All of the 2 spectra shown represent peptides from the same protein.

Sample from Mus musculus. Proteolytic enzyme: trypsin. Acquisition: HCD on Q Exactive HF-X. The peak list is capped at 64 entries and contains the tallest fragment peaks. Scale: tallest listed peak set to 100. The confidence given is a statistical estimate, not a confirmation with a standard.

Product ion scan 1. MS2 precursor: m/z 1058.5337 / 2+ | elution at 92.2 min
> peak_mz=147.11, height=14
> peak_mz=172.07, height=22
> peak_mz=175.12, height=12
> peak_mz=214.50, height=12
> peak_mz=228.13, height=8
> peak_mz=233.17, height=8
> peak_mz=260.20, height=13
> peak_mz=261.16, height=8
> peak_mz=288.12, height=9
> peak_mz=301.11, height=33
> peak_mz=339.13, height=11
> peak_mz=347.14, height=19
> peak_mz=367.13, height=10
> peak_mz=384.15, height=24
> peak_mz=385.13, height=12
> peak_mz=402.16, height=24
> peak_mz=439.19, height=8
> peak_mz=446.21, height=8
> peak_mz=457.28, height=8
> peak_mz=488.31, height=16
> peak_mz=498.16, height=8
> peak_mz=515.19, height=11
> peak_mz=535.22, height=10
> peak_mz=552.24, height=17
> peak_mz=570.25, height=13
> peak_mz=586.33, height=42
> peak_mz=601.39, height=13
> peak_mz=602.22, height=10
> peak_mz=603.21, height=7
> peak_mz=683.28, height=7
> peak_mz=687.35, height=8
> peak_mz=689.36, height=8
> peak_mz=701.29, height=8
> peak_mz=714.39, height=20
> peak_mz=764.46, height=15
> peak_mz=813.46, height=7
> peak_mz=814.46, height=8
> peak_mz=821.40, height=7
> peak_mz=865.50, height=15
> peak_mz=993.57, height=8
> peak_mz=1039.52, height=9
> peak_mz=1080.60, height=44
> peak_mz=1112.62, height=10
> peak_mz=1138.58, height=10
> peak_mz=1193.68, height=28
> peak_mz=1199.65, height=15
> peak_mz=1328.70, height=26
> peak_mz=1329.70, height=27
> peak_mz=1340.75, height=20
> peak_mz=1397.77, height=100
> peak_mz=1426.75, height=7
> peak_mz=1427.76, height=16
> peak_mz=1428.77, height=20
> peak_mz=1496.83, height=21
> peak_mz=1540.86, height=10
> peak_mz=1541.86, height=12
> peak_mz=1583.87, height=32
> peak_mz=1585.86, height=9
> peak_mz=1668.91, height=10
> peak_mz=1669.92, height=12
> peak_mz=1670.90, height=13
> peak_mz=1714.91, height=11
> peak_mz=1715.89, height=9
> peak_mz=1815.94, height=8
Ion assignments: y1 (147.11), y2 (260.20), y4 (488.31), y5 (601.39), y6 (764.46), y7 (865.50), y9 (1080.60), y10 (1193.68), y11 (1340.75), y12 (1397.77), y13 (1496.83), y14 (1583.87), y15 (1714.91), y16 (1815.94), b2 (172.07), b3 (301.11), b4 (402.16), b4-H2O (384.15), b4-NH3 (385.13), b5-H2O (515.19), b6-H2O (602.22), b6-NH3 (603.21), b7-H2O (701.29), internal FL-CO (233.17), internal FL (261.16), internal GET (288.12)
Best hit: NGETMSVGFLSQTYLEVIK [99%]

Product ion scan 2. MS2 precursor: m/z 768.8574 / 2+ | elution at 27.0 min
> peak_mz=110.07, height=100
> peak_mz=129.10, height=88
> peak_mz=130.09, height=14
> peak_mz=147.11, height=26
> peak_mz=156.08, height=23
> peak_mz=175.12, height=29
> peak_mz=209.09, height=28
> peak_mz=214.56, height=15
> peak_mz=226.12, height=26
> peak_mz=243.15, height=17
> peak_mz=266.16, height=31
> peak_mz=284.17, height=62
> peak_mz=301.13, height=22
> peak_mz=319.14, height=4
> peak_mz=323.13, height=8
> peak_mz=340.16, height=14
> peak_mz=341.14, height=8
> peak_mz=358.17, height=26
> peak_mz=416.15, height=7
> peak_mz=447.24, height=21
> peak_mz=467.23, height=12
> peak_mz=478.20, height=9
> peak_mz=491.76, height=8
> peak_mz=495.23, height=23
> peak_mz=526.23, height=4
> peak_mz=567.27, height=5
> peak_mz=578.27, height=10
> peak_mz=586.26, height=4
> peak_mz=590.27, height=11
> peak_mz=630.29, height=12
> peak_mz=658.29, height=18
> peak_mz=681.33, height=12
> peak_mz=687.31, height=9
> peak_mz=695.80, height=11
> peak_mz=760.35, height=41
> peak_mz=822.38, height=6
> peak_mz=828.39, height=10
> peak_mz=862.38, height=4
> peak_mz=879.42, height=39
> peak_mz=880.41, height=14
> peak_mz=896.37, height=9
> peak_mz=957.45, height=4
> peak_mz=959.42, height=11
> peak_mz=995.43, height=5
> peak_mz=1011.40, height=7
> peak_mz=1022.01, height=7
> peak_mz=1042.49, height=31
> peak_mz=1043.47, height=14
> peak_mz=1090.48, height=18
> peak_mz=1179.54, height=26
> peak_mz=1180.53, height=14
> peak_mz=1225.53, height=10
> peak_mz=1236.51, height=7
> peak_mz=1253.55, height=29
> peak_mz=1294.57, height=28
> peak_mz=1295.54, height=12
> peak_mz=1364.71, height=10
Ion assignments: y1 (147.11), y2 (284.17), y3 (447.24), y4 (578.27), y7 (879.42), y8 (1042.49), y9 (1179.54), y9^2 (590.27), y10 (1294.57), b2 (243.15), b3 (358.17), b4 (495.23), b5 (658.29), b7 (828.39), b9 (1090.48), b10 (1253.55), b11^2 (695.80), y1-H2O (129.10), y1-NH3 (130.09), y2-H2O (266.16), y7-NH3 (862.38), b2-NH3 (226.12), b3-H2O (340.16), b3-NH3 (341.14), b4-NH3 (478.20), b10-NH3 (1236.51), parent-NH3^2 (760.35), internal HY (301.13), Imm-H (110.07)
Best hit: NKDHYGIMMYHK [99%]

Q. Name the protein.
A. MORC family CW-type zinc finger protein 3 (Morc3, F7BJB9).

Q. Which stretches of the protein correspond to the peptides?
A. NGETMSVGFLSQTYLEVIK (121-139), NKDHYGIMMYHK (309-320).

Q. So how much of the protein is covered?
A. That is 31 of 942 residues, so 3%.